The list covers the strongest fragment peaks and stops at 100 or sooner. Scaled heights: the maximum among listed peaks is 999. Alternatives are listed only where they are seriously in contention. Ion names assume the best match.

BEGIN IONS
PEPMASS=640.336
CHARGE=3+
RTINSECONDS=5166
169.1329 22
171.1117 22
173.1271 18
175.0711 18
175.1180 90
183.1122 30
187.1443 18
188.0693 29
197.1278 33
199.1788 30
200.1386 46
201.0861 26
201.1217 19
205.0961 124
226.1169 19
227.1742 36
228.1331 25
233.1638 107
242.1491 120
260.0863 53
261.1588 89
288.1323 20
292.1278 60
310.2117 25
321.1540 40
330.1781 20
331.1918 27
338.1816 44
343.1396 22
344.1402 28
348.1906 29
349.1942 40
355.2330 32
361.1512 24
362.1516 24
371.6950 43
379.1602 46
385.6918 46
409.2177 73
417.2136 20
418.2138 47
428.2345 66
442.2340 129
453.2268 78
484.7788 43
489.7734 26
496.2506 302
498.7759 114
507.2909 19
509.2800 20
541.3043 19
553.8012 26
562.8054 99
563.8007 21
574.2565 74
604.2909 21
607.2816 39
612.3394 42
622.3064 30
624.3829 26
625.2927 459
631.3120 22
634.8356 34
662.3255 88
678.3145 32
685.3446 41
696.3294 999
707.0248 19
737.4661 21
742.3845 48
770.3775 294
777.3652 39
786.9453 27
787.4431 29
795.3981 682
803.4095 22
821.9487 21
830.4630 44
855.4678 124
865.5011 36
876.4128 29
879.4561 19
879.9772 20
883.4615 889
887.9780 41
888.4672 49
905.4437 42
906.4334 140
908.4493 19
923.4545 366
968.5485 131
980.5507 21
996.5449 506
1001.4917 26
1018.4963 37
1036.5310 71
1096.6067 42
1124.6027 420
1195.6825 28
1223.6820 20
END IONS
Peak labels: 175.1180 y(1), 338.1816 y(2), 409.2177 y(3), 496.2506 y(4), 625.2927 y(5), 696.3294 y(6), 795.3981 y(7), 923.4545 y(8), 1036.5310 y(9), 786.9453 y(14)(2+), 830.4630 y(15)(2+), 887.9780 y(16)(2+), 260.0863 b(3), 574.2565 b(6), 770.3775 b(8), 385.6918 b(8)(2+), 883.4615 b(9), 442.2340 b(9)(2+), 996.5449 b(10), 498.7759 b(10)(2+), 1124.6027 b(11), 562.8054 b(11)(2+), 1223.6820 b(12), 612.3394 b(12)(2+), 321.1540 y(2)-17, 607.2816 y(5)-18, 678.3145 y(6)-18, 905.4437 y(8)-18, 906.4334 y(8)-17, 453.2268 y(8)-18(2+), 821.9487 y(15)-17(2+), 879.4561 y(16)-17(2+), 489.7734 b(10)-18(2+), 553.8012 b(11)-18(2+), 742.3845 a(8), 855.4678 a(9), 968.5485 a(10), 1096.6067 a(11), 1195.6825 a(12), 169.1329 PV-28 internal, 171.1117 VA internal, 197.1278 PV internal, 199.1788 LL-28 internal, 200.1386 QV-28 internal, 201.0861 AE internal, 227.1742 LL internal, 228.1331 QV internal, 242.1491 LQ internal, 310.2117 PVL internal, 355.2330 LLQ internal, 787.4431 y(14)(2+) M+1
First choice: SGDSARPVLLQVAESAYR [99%]
Modified residues: none | Chemical formula: C82H135N25O28 | Calculated mass: 1917.9908 Da | Matched intensity: 81% | Cleavages seen: 14 of 17 | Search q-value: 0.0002 | Protein: Electrogenic aspartate/glutamate antiporter SLC25A13, mitochondrial (SLC25A13, Q9UJS0) | Protein's organism: Homo sapiens | Precursor neutral mass: 1917.986 Da | Termini: one end was not made by the enzyme | Order not shown by the fragments: S1-G2, A5-R6, P7-V8

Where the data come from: The analysed material came from Homo sapiens. Experimental condition: material: retinal pigment epithelium, organelle-enriched fraction; clinical group: early AMD (Minnesota Grading System stage 2). Proteins were digested with trypsin. Spectra from Orbitrap Fusion Lumos.